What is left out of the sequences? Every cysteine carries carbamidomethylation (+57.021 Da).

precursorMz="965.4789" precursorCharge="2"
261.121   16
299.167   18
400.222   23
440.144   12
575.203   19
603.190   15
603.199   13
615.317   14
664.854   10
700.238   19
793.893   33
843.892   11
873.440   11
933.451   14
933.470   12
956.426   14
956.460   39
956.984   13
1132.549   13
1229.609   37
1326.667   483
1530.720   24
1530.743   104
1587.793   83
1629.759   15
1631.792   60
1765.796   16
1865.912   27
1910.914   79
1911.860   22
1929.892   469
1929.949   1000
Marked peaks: 299.167 -> b3 | 400.222 -> b4 | 956.460 -> prec-H2O++ | 1530.743 -> y13 | 1631.792 -> y14 | 1929.949 -> prec
Proposed sequence: NAITPNGDNMNDKWIVK
Posterior probability: 0.60
Other possibilities: n/a

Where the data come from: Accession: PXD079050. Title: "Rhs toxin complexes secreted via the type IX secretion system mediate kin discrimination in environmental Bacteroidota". Derived from Chryseobacterium nematophagum. Conditions of this sample: material: culture supernatant (secreted proteins); genotype: wild type; time: overnight culture; extract: TCA precipitation. The proteins were cleaved with trypsin. Data acquired on timsTOF HT.